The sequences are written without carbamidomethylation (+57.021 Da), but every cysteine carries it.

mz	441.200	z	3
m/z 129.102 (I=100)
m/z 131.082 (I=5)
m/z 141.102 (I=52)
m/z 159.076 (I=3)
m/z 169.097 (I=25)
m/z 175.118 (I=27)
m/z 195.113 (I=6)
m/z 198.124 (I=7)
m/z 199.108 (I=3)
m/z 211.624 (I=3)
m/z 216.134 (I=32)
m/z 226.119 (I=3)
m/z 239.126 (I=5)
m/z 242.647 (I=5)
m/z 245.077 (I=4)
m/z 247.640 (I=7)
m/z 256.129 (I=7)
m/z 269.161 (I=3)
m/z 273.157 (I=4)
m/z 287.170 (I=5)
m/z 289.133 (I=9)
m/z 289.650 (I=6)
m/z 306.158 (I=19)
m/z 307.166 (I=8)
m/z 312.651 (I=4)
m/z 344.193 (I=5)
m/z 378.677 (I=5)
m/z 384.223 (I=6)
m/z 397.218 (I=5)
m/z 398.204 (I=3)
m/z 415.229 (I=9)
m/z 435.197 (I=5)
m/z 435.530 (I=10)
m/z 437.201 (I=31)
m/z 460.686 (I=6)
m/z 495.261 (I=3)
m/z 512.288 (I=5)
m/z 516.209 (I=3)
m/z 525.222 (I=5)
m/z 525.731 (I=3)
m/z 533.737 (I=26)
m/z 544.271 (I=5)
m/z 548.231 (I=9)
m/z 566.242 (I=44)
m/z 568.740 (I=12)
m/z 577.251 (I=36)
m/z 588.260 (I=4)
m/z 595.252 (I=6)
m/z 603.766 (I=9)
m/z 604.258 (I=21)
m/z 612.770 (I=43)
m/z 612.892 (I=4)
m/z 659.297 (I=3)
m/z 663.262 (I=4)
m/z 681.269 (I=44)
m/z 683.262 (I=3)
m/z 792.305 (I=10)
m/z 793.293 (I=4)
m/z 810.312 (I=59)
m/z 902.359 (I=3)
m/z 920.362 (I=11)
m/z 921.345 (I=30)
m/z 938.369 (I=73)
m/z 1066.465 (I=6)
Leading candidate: PASKQEDEMMR
Probability: 99%
Mods: none; Calculated monoisotopic mass: 1320.5802 Da; Backbone bonds with an ion: 10 of 10; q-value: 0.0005; From protein: Actin-related protein 2/3 complex subunit 3 (Arpc3, Q9JM76); Observed mass: 1320.578 Da
Peaks accounted for:
internal AS-CO 131.082
a2 141.102
internal AS 159.076
b2 169.097
y1 175.118
internal SK-H2O 198.124
internal SK 216.134
internal ED 245.077
b5-H2O^2+ 247.640
b3 256.129
internal ASK-H2O 269.161
internal ASK 287.170
y2-NH3 289.133
y2 306.158
b6-NH3^2+ 312.651
internal SKQ 344.193
b7^2+ 378.677
b4 384.223
internal ASKQ 415.229
precursor-H2O^3+ 435.197
y3 437.201
y7-H2O^2+ 460.686
y8-NH3^2+ 525.222
y8^2+ 533.737
y4-H2O 548.231
y4 566.242
y9-NH3^2+ 568.740
y9^2+ 577.251
y10-H2O^2+ 603.766
y10-NH3^2+ 604.258
y10^2+ 612.770
y5-H2O 663.262
y5 681.269
y6-H2O 792.305
y6 810.312
y7-H2O 920.362
y7-NH3 921.345
y7 938.369
y8 1066.465

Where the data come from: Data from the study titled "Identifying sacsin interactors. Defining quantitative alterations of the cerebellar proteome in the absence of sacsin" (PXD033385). Organisms in this study: Homo sapiens and Mus musculus. Sample details: strain: C57BL/6; material: cerebellum; genotype: wild type; extract: whole tissue lysate (8 M urea); method: Orbitrap Exploris 480. Peptides were produced with trypsin as the protease. The spectra were recorded with HCD fragmentation.